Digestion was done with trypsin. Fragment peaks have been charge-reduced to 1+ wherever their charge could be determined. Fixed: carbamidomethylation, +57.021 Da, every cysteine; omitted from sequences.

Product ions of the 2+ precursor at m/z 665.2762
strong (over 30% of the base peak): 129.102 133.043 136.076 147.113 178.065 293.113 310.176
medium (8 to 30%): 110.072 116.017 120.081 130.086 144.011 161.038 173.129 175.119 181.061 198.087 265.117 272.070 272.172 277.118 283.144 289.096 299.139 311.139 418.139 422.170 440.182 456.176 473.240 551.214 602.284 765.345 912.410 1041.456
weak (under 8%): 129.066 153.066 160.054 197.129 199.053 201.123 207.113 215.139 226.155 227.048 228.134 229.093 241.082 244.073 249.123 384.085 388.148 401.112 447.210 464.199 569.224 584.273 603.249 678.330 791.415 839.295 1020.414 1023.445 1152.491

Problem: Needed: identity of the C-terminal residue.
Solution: K (lysine).

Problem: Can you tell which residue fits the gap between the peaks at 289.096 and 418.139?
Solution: Measured gap 129.043 versus residue mass 129.043: a match to glutamate (E).

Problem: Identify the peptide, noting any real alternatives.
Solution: CQEFYEYYK
P(correct): 99%
Could also be: none

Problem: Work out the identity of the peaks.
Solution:
120.081	immonium F
129.102	y1-H2O
130.086	y1-NH3
133.043	a1
136.076	immonium Y
147.113	y1
249.123	internal-EF-CO
265.117	internal-YE-CO
272.070	b2-NH3
277.118	internal-EF
283.144	internal-FY-CO
289.096	b2
293.113	internal-YE
310.176	y2
311.139	internal-FY
401.112	b3-NH3
418.139	b3
422.170	internal-EFY-H2O
440.182	internal-EFY
456.176	internal-YEY
473.240	y3
569.224	internal-EFYE
584.273	y4-H2O
602.284	y4
603.249	internal-FYEY
765.345	y5
839.295	b6-H2O
912.410	y6
1023.445	y7-H2O
1041.456	y7
1152.491	y8-NH3

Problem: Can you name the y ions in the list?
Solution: y1, y2, y3, y4, y5, y6 and y7.

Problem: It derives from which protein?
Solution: Uncharacterized protein LOC118276972 (LOC118276972, A0A9R0EQR7, Spodoptera frugiperda), residues 128 to 136; it is shared, with other genes numbering 4.

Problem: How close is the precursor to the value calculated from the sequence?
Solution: The expected m/z is 665.2764, making the error -0.4 ppm.